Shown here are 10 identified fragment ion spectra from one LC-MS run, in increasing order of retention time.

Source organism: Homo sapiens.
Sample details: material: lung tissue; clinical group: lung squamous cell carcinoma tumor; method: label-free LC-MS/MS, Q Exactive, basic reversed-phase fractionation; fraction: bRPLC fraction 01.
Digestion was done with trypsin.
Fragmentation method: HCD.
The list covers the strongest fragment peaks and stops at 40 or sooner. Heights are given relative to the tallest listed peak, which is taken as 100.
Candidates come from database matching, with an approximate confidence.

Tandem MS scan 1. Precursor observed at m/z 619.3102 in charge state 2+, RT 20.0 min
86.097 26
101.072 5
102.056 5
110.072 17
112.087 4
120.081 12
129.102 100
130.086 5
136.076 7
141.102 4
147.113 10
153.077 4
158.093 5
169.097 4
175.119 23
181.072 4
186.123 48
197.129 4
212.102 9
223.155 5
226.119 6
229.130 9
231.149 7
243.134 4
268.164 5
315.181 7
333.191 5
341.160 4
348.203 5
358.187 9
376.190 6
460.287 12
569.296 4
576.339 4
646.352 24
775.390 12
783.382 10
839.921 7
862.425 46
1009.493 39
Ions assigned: 175.119 = y1 +R; 460.287 = y4 +ATL; 646.352 = y6 +GE; 775.390 = y7 +E; 862.425 = y8 +S; 1009.493 = y9 +F; 569.296 = y10(2+) +K; 229.130 = b2 +[Carbamyl]-GK; 158.093 = y1-17; 212.102 = b2-17; 358.187 = b3-18; 348.203 = a3; 86.097 = imm L/I; 102.056 = imm E; 112.087 = imm R-17; 120.081 = imm F
Top hit: [Carbamyl]-GKFSEGEATLR (firm, 99%)
Mods: carbamylation on the N-terminus
Chemical formula: C52H84N16O19
Mass error: -3.2 ppm
Explained intensity: 46%
Backbone bonds with an ion: 7 of 10
Protein: Glutamine--tRNA ligase (QARS1, P47897)
Position in protein: 393-403
Protein's organism: Homo sapiens

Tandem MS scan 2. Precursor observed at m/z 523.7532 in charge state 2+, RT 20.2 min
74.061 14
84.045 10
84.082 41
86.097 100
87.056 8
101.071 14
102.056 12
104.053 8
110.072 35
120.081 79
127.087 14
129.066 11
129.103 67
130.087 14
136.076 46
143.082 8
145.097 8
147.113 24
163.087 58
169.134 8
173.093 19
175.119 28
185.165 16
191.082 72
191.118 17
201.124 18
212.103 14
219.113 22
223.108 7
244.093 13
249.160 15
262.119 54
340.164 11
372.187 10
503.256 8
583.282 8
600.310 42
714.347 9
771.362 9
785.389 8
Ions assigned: 147.113 = y1 +K; 503.256 = y4 +NQN; 600.310 = y5 +P; 714.347 = y6 +N; 785.389 = y7 +A; 191.082 = b1 +[Carbamyl]-F; 262.119 = b2 +A; 129.103 = y1-18; 130.087 = y1-17; 372.187 = y3-17; 583.282 = y5-17; 163.087 = a1; 340.164 = int(PNQ); 84.045 = imm Q-17; 84.082 = imm K-17; 87.056 = imm N; 101.071 = imm Q; 120.081 = imm F
Top hit: [Carbamyl]-FAANPNQNK (firm, 99%)
Mods: carbamylation on the N-terminus
Chemical formula: C44H67N15O15
Mass error: -2.2 ppm
Explained intensity: 55%
Backbone bonds with an ion: 6 of 8
Protein: ELAV-like protein 1 (ELAVL1, Q15717)
Position in protein: 183-191
Protein's organism: Homo sapiens

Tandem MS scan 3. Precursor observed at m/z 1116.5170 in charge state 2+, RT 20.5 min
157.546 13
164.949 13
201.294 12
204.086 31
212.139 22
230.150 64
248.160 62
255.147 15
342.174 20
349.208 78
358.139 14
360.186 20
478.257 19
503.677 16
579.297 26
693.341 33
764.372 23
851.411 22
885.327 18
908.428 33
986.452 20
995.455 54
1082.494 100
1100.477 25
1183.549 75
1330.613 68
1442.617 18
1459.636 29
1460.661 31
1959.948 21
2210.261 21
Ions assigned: 248.160 = y2 +TK; 349.208 = y3 +T; 478.257 = y4 +E; 579.297 = y5 +T; 693.341 = y6 +N; 764.372 = y7 +A; 851.411 = y8 +S; 908.428 = y9 +G; 995.455 = y10 +S; 1082.494 = y11 +S; 1183.549 = y12 +T; 1330.613 = y13 +F; 1459.636 = y14 +E; 360.186 = b3 +[Carbamyl]-TKS; 230.150 = y2-18; 1442.617 = y14-17; 255.147 = b2-18; 342.174 = b3-18
Top hit: [Carbamyl]-TKSENGLEFTSSGSANTETTK (firm, 99%)
Mods: carbamylation on the N-terminus
Chemical formula: C90H146N26O40
Mass error: +0.2 ppm
Explained intensity: 75%
Backbone bonds with an ion: 14 of 20
Protein: Non-selective voltage-gated ion channel VDAC1 (VDAC1, P21796)
Position in protein: 33-53
Protein's organism: Homo sapiens

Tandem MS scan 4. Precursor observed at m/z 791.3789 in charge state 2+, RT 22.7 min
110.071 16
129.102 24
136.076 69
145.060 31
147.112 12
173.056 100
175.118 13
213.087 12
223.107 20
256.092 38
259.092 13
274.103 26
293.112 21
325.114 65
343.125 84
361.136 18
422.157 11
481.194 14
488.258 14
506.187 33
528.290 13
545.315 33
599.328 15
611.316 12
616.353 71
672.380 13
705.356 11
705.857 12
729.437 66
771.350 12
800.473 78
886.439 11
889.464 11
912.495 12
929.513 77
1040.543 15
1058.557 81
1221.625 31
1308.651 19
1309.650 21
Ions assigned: 147.112 = y1 +K; 545.315 = y4 +NQR; 616.353 = y5 +A; 729.437 = y6 +L; 800.473 = y7 +A; 929.513 = y8 +E; 1058.557 = y9 +E; 1221.625 = y10 +Y; 611.316 = y10(2+); 1308.651 = y11 +S; 705.356 = y12(2+) +T; 173.056 = b1 +[Carbamyl]-E; 274.103 = b2 +T; 361.136 = b3 +S; 129.102 = y1-18; 528.290 = y4-17; 599.328 = y5-17; 912.495 = y8-17; 1040.543 = y9-18; 256.092 = b2-18; 343.125 = b3-18; 506.187 = b4-18; 145.060 = a1; 259.092 = int(EE); 293.112 = int(YE); 422.157 = int(YEE); 481.194 = int(TSYE); 136.076 = imm Y; 705.857 = y12(2+) isotope; 1309.650 = y11 isotope
Top hit: [Carbamyl]-ETSYEEALANQRK (firm, 99%)
Mods: carbamylation on the N-terminus
Chemical formula: C65H104N20O26
Mass error: +0.1 ppm
Explained intensity: 85%
Backbone bonds with an ion: 10 of 12
Protein: Ribosome-binding protein 1 (RRBP1, Q9P2E9)
Position in protein: 35-47
Protein's organism: Homo sapiens

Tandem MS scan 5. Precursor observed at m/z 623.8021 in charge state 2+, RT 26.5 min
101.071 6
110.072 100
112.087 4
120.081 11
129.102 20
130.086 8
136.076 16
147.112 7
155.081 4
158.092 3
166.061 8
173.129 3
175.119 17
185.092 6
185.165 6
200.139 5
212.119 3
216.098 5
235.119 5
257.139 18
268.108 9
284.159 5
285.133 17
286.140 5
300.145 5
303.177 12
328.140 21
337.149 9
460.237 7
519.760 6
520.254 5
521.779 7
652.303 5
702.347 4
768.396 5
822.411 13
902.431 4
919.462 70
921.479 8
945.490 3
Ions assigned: 175.119 = y1 +R; 303.177 = y2 +Q; 652.303 = y5 +GYE; 822.411 = y7 +GL; 919.462 = y8 +P; 460.237 = y8(2+); 328.140 = b2 +[Carbamyl]-FH; 158.092 = y1-17; 902.431 = y8-17; 519.760 = y9-18(2+); 520.254 = y9-17(2+); 300.145 = a2; 155.081 = int(PG); 235.119 = int(HP); 101.071 = imm Q; 110.072 = imm H; 112.087 = imm R-17; 120.081 = imm F; 136.076 = imm Y
Top hit: [Carbamyl]-FHPGLGYEQR (firm, 99%)
Mods: carbamylation on the N-terminus
Chemical formula: C56H79N17O16
Mass error: +0.5 ppm
Explained intensity: 66%
Backbone bonds with an ion: 5 of 9
Protein: Prostaglandin F2 receptor negative regulator (PTGFRN, Q9P2B2)
Position in protein: 205-214
Protein's organism: Homo sapiens

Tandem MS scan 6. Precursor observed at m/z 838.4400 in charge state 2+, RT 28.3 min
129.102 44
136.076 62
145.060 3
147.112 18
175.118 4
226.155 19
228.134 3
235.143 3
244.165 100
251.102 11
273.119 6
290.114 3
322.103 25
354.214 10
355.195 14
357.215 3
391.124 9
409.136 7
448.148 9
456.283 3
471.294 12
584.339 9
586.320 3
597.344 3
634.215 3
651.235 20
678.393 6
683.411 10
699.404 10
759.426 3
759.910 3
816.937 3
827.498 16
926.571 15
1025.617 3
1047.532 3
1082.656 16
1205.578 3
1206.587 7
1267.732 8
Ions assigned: 147.112 = y1 +K; 244.165 = y2 +P; 471.294 = y4 +VQ; 586.320 = y5 +D; 699.404 = y6 +L; 827.498 = y7 +K; 926.571 = y8 +V; 1082.656 = y10 +GV; 1267.732 = y12 +GQ; 759.426 = y14(2+) +YS; 322.103 = b2 +[Carbamyl]-DY; 409.136 = b3 +S; 651.235 = b6 +GQG; 1205.578 = b11; 129.102 = y1-18; 226.155 = y2-18; 354.214 = y3-18; 355.195 = y3-17; 597.344 = y11-17(2+); 391.124 = b3-18; 448.148 = b4-18; 634.215 = b6-17; 145.060 = int(SG); 228.134 = int(VQ); 251.102 = int(YS); 273.119 = int(SGQ); 357.215 = int(KLD); 456.283 = int(VKLD); 136.076 = imm Y
Top hit: [Carbamyl]-DYSGQGVVKLDVQPK (firm, 99%)
Mods: carbamylation on the N-terminus
Chemical formula: C73H118N20O25
Mass error: +4.6 ppm
Explained intensity: 89%
Backbone bonds with an ion: 12 of 14
Protein: WD repeat-containing protein 1 (WDR1, O75083)
Position in protein: 397-411
Protein's organism: Homo sapiens

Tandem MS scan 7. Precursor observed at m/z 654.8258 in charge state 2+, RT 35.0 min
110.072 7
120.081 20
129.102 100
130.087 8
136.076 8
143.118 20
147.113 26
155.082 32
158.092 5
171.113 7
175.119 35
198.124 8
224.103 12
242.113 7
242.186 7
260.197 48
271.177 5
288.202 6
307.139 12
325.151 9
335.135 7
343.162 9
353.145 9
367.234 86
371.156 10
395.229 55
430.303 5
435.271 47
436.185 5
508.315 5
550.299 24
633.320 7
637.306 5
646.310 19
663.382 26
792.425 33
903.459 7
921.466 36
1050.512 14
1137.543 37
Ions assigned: 175.119 = y1 +R; 288.202 = y2 +L; 435.271 = y3 +F; 550.299 = y4 +D; 663.382 = y5 +I; 792.425 = y6 +E; 921.466 = y7 +E; 1050.512 = y8 +E; 1137.543 = y9 +S; 158.092 = y1-17; 271.177 = y2-17; 903.459 = y7-18; 242.113 = b2-17; 371.156 = b3-17; 646.310 = parent-17(2+); 120.081 = imm F
Top hit: [Carbamyl]-KSEEEIDFLR (firm, 99%)
Mods: carbamylation on the N-terminus
Chemical formula: C56H89N15O21
Mass error: +1.0 ppm
Explained intensity: 40%
Backbone bonds with an ion: 9 of 9
Protein: Eukaryotic translation initiation factor 3 subunit L (EIF3L, Q9Y262)
Position in protein: 207-216
Protein's organism: Homo sapiens

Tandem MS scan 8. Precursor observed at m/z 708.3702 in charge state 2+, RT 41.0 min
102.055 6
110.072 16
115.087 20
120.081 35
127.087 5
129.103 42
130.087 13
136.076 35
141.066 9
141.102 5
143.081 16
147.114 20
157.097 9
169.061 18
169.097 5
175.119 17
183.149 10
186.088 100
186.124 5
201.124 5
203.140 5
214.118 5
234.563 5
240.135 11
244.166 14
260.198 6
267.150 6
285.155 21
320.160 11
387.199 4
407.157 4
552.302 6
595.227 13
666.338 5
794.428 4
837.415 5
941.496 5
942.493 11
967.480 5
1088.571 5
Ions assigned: 147.114 = y1 +K; 260.198 = y2 +I; 552.302 = y4 +YE; 666.338 = y5 +N; 794.428 = y6 +K; 941.496 = y7 +F; 1088.571 = y8 +F; 129.103 = y1-18; 130.087 = y1-17; 102.055 = imm E; 120.081 = imm F; 136.076 = imm Y
Top hit: [Carbamyl]-ANVFFKNYEIK (good, 95%)
Mods: carbamylation on the N-terminus
Chemical formula: C67H98N16O18
Mass error: +1.0 ppm
Explained intensity: 34%
Backbone bonds with an ion: 7 of 10
Protein: Actin-related protein 2/3 complex subunit 3 (ARPC3, O15145)
Position in protein: 51-61
Protein's organism: Homo sapiens

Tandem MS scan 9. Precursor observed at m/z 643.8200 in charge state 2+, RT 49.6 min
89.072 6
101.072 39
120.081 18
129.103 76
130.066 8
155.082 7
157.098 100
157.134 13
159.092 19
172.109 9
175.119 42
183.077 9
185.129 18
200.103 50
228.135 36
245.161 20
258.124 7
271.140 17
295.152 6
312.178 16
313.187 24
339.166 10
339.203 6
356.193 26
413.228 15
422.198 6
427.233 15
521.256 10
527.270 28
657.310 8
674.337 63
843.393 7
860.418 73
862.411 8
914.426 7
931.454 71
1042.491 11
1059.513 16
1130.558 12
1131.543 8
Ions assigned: 175.119 = y1 +R; 312.178 = y2 +H; 413.228 = y3 +T; 527.270 = y4 +N; 674.337 = y5 +F; 860.418 = y6 +W; 931.454 = y7 +A; 1059.513 = y8 +Q; 1130.558 = y9 +A; 157.098 = b1 +[Carbamyl]-L; 228.135 = b2 +A; 356.193 = b3 +Q; 427.233 = b4 +A; 295.152 = y2-17; 657.310 = y5-17; 843.393 = y6-17; 422.198 = y6-17(2+); 914.426 = y7-17; 1042.491 = y8-17; 521.256 = y8-18(2+); 339.166 = b3-17; 129.103 = a1; 172.109 = int(AQ-28); 200.103 = int(AQ); 258.124 = int(AW); 271.140 = int(AQA); 101.072 = imm Q; 120.081 = imm F; 159.092 = imm W
Top hit: [Carbamyl]-LAQAWFNTHR (good, 90%)
Mods: carbamylation on the N-terminus
Chemical formula: C58H83N19O15
Mass error: -4.8 ppm
Explained intensity: 86%
Backbone bonds with an ion: 9 of 9
Protein: PAT complex subunit CCDC47 (CCDC47, Q96A33)
Position in protein: 163-172
Protein's organism: Homo sapiens

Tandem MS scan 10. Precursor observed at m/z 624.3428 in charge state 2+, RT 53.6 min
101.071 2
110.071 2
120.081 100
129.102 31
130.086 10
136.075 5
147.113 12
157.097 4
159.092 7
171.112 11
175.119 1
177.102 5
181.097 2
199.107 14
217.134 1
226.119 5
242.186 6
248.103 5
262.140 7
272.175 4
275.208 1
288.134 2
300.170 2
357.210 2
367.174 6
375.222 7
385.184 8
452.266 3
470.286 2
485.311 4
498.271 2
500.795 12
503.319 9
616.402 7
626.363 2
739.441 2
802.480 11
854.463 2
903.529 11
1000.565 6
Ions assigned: 147.113 = y1 +K; 262.140 = y2 +D; 375.222 = y3 +L; 503.319 = y4 +K; 616.402 = y5 +L; 802.480 = y6 +W; 903.529 = y7 +T; 452.266 = y7(2+); 500.795 = y8(2+) +P; 248.103 = b2 +[Carbamyl]-GF; 129.102 = y1-18; 130.086 = y1-17; 357.210 = y3-18; 485.311 = y4-18; 171.112 = int(PT-28); 181.097 = int(PT-18); 199.107 = int(PT); 242.186 = int(LK); 272.175 = int(WL-28); 288.134 = int(TW); 300.170 = int(WL); 367.174 = int(PTW-18); 385.184 = int(PTW); 498.271 = int(PTWL); 626.363 = int(PTWLK); 120.081 = imm F; 159.092 = imm W
Top hit: [Carbamyl]-GFPTWLKLDK (firm, 99%)
Mods: carbamylation on the N-terminus
Chemical formula: C60H90N14O15
Mass error: +0.0 ppm
Explained intensity: 89%
Backbone bonds with an ion: 8 of 9
Protein: Ezrin (EZR, P15311)
Position in protein: 54-63
Protein's organism: Homo sapiens